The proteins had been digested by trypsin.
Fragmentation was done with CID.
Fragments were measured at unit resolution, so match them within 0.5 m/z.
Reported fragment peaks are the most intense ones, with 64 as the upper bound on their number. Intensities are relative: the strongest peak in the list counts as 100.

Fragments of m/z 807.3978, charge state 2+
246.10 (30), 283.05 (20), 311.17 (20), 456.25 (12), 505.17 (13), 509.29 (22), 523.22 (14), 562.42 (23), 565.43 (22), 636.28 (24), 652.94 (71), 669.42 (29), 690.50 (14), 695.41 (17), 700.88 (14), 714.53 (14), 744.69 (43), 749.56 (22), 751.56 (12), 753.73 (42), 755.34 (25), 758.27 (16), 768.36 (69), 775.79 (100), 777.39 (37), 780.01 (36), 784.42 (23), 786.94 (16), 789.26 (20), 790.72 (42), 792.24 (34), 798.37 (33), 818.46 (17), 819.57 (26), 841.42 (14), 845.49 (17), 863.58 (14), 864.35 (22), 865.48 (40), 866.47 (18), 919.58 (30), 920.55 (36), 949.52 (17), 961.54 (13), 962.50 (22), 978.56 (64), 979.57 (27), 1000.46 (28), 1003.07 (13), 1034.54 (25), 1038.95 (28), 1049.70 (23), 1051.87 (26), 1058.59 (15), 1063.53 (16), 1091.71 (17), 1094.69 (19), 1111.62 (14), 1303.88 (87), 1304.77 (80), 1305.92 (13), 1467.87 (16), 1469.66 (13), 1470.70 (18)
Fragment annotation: 246.10 is y2, 751.56 is y6, 865.48 is y7, 978.56 is y8, 1091.71 is y9, 1303.88 is y11, 311.17 is b2, 523.22 is b4, 636.28 is b5, 749.56 is b6, 863.58 is b7, 1467.87 is b12, 456.25 is y4-17, 961.54 is y8-17, 505.17 is b4-18, 845.49 is b7-18, 283.05 is a2, 798.37 is p-18^2, 866.47 is y7 M+1, 979.57 is y8 M+1, 1304.77 is y11 M+1
Possible peptides:
#1 M(+15.99)YPDILNYDQVVK (almost certain, 99%)
Modifications: oxidation on M1 | Formula: C73H112N16O23S | Calculated mass: 1612.7807 Da | Error: +0.2 ppm | Matched intensity: 34% | Neutral mass: 1612.781 Da